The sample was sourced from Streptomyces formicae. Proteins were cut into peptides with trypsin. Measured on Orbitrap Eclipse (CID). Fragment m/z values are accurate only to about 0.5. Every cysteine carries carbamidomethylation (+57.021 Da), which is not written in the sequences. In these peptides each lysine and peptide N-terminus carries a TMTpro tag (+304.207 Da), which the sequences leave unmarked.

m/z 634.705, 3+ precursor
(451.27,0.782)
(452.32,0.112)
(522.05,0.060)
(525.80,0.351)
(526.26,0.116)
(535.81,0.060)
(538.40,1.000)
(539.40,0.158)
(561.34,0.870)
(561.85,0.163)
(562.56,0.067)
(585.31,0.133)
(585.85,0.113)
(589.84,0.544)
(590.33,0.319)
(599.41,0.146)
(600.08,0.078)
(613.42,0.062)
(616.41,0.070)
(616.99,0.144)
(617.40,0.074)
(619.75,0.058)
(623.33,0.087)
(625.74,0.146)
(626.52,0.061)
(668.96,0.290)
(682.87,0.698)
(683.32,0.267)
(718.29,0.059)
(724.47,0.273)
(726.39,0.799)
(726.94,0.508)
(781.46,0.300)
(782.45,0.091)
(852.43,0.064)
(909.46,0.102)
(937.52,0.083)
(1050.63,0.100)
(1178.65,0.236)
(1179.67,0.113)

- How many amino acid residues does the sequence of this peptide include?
  The peptide is 12 residues long.

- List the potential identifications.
  1. LSDLFGLAGWSK - 0.99

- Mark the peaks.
  451.27  y1
538.40  y2
724.47  y3
781.46  y4
852.43  y5
585.31  y8++
937.52  b6
1050.63  b7
525.80  b7++
561.34  b8++
1178.65  b9
589.84  b9++
682.87  b10++
726.39  b11++
452.32  y1 isotope
539.40  y2 isotope
782.45  y4 isotope
1179.67  b9 isotope

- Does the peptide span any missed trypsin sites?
  None present.